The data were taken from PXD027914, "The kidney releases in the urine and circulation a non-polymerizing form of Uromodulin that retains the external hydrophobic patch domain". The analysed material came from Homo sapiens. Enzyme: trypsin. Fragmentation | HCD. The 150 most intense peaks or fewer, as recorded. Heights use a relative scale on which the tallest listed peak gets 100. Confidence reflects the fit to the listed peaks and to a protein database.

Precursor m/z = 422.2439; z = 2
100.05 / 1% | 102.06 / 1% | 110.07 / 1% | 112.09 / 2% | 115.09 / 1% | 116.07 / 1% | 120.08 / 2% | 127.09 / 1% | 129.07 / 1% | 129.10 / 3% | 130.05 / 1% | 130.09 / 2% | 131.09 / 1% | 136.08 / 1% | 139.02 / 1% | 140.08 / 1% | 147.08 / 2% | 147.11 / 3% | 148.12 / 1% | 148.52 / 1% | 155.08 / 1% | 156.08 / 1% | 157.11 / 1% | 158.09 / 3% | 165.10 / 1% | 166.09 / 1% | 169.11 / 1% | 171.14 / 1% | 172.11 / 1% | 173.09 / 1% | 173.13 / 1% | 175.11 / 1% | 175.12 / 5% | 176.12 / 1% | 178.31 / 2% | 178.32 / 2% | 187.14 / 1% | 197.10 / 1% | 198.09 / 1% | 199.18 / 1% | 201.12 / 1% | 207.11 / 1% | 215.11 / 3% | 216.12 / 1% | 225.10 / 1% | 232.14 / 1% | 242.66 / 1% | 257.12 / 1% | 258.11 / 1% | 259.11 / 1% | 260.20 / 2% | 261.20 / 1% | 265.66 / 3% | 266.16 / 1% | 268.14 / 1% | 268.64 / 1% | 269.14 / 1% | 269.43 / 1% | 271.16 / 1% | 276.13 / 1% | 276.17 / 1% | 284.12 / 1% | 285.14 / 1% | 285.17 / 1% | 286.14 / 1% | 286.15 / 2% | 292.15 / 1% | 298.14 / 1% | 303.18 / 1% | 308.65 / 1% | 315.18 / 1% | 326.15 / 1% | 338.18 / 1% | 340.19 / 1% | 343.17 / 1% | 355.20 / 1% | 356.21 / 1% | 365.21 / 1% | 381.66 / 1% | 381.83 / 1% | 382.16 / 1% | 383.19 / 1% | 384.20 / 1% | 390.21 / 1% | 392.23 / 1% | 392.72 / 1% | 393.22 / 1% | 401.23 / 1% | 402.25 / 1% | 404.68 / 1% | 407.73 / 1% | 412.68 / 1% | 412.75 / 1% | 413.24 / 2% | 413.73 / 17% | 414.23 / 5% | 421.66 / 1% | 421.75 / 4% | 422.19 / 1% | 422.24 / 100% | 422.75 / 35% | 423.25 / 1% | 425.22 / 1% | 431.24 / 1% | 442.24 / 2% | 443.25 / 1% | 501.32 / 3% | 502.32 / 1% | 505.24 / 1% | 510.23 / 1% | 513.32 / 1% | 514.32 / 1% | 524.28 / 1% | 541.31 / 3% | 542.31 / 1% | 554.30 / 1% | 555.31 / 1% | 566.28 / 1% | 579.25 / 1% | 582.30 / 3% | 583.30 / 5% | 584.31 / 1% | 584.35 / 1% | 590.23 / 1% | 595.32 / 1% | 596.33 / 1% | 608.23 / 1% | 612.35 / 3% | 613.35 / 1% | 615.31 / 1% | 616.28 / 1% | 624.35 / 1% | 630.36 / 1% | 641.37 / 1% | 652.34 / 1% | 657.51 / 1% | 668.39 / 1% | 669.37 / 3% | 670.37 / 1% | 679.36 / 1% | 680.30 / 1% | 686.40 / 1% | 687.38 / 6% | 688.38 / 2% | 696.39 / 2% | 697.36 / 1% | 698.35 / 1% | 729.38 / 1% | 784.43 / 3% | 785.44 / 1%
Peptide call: RGEVVAGR - 99%
Monoisotopic mass: 842.4722 Da
Error: +1.2 ppm
Intensity explained: 71%
Cleavages seen: 7 of 7
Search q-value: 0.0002
Organism: Homo sapiens
Precursor neutral mass: 842.473 Da
Stretches of unproven order: none
Fragment matches: prec²⁺ (422.24) | prec²⁺+i (422.75) | prec-NH3²⁺ (413.73) | y7 (687.38) | prec-NH3²⁺+i (414.23) | y1 (175.12) | b7 (669.37) | b6 (612.35) | y1-NH3 (158.09) | b5 (541.31) | y5 (501.32) | y2-NH3 (215.11) | imm. R-NH3 (112.09) | y7+i (688.38) | y3-NH3 (286.15) | prec-H2O²⁺ (413.24) | b4 (442.24) | a5 (513.32) | y1-H2O (157.11) | a6 (584.35) | y6 (630.36) | b3 (343.17) | y3 (303.18) | b5-NH3 (524.28) | y4 (402.25) | a7 (641.37) | b6+i (613.35) | b5+i (542.31) | b7+i (670.37) | imm. E (102.06) | b2-NH3 (197.10) | b4-NH3 (425.22) | b7-NH3 (652.34) | y2 (232.14) | b6-NH3 (595.32) | prec²⁺+2i (423.25) | a3 (315.18) | b3-NH3 (326.15) | internal-GEV (286.14) | a5+i (514.32) | b4+i (443.25) | y5+i (502.32) | y1+i (176.12) | y3-H2O (285.17) | internal-AG (129.07) | y2-NH3+i (216.12) | b5²⁺ (271.16)